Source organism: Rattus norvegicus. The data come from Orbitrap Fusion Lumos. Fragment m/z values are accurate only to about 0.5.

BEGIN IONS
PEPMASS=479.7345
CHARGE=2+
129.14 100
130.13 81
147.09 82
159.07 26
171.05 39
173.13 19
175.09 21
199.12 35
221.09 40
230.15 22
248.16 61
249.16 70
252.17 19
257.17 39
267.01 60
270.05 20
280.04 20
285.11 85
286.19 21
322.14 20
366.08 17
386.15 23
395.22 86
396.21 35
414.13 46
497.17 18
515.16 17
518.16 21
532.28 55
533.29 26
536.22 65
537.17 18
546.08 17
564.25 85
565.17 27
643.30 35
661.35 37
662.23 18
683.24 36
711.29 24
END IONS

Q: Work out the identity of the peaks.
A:
  147.09 y1 +K
  248.16 y2 +T
  395.22 y3 +F
  532.28 y4 +H
  661.35 y5 +E
  199.12 b2 +[Ammonia-loss]-QS
  564.25 b5 +VEH
  711.29 b6 +F
  129.14 y1-H2O
  230.15 y2-H2O
  280.04 b3-H2O
  171.05 a2
  270.05 a3
  565.17 b5 M+1
  662.23 y5 M+1

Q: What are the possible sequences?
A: [Ammonia-loss]-QSVEHFTK
Conf.: 99%